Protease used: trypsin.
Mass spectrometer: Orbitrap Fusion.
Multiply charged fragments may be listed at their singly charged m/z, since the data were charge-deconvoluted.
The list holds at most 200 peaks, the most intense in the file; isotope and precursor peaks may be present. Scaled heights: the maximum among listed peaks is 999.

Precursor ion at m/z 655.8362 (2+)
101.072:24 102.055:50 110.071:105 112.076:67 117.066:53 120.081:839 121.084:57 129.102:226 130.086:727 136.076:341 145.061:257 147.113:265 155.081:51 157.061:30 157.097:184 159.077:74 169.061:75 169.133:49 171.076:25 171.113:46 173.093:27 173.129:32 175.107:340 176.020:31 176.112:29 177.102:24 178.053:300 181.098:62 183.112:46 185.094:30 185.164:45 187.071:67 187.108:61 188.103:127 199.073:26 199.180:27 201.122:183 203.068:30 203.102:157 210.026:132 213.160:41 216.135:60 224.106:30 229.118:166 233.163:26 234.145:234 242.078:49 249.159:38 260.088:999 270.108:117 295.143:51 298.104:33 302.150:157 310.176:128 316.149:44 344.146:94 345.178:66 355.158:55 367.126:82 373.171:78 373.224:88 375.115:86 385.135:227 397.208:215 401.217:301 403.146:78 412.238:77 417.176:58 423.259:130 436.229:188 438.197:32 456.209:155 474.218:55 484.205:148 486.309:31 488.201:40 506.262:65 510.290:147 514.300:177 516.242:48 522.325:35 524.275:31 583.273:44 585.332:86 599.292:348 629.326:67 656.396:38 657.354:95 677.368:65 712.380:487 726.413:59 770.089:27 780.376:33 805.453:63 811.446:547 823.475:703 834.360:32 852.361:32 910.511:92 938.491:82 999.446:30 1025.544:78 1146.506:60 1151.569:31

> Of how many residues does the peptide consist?
Its length is 12 residues.

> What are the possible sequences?
SGDLDPGFVIYK (99%)

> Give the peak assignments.
147.11 -> y1, 310.18 -> y2, 423.26 -> y3, 522.33 -> y4, 726.41 -> y6, 823.48 -> y7, 412.24 -> y7++, 938.49 -> y8, 145.06 -> b2, 260.09 -> b3, 373.17 -> b4, 488.20 -> b5, 129.10 -> y1-H2O, 130.09 -> y1-NH3, 242.08 -> b3-H2O, 355.16 -> b4-H2O, 117.07 -> a2, 345.18 -> a4, 270.11 -> int. DPG, 302.15 -> int. PGF, 344.15 -> int. DLD, 401.22 -> int. PGFV, 417.18 -> int. DPGF, 514.30 -> int. PGFVI, 677.37 -> int. PGFVIY, 120.08 -> imm(F), 136.08 -> imm(Y), 121.08 -> imm(F) M+1

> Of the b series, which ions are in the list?
b2, b3, b4 and b5.